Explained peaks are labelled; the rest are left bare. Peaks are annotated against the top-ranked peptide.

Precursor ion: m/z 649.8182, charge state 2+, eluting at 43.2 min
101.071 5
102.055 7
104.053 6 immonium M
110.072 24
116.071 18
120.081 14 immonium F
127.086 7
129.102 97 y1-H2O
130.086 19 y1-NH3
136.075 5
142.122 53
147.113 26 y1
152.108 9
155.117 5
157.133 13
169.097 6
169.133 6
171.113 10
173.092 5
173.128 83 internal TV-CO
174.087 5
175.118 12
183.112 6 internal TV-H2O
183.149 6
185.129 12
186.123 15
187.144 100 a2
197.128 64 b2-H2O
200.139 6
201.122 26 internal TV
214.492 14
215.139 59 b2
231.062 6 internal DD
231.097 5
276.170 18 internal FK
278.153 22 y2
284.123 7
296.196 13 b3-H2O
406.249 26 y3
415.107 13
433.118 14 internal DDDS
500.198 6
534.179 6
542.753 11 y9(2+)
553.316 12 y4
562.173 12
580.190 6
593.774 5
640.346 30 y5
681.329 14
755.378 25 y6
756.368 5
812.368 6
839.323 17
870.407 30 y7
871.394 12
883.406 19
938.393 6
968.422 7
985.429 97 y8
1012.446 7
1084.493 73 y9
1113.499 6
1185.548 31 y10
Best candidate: ITVDDDSFKMK
Posterior probability: 99%
PTMs: none
Elemental formula: C56H91N13O20S
Error: -0.4 ppm
Backbone bonds with an ion: 10 of 10
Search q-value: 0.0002

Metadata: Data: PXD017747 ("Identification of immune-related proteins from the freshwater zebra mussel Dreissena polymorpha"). Species sampled: Dreissena polymorpha. The peptides result from digestion with trypsin. The instrument was Q Exactive HF.